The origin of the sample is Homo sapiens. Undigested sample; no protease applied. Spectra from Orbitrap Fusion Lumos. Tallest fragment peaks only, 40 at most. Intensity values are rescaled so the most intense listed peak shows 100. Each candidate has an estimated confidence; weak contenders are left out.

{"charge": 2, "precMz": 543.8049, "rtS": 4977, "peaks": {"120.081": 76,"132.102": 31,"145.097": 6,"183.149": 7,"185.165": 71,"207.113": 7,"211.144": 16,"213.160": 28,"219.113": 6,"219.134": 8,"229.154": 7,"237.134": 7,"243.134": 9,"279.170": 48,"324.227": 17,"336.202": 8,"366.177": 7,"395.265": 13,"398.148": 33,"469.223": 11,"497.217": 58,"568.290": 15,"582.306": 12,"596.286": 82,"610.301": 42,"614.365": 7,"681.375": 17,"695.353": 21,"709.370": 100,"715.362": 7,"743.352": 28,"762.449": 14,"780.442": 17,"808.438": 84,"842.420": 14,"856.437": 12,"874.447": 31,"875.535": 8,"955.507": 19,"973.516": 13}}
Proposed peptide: IVMEHVVFL, probability 99%
Mods: none
Chemical formula: C52H83N11O12S
Calculated monoisotopic mass: 1085.5943 Da
Bond coverage: 7 of 8
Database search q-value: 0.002
Source protein: Anoctamin-5 (ANO5, Q75V66)
Species: Homo sapiens
Measured neutral mass: 1085.595 Da
Order not fixed by the main ion series: M3-E4
Assigned peaks: y(1) at 132.102, y(2) at 279.170, y(5) at 614.365, y(7) at 874.447, y(8) at 973.516, b(2) at 213.160, b(5) at 610.301, b(6) at 709.370, b(7) at 808.438, b(8) at 955.507, y(7)-H2O at 856.437, a(2) at 185.165, a(5) at 582.306, a(6) at 681.375, a(7) at 780.442, int(HV) at 237.134, int(HVV) at 336.202, int(EHV) at 366.177, int(MEH) at 398.148, int(VMEH) at 497.217, imm F at 120.081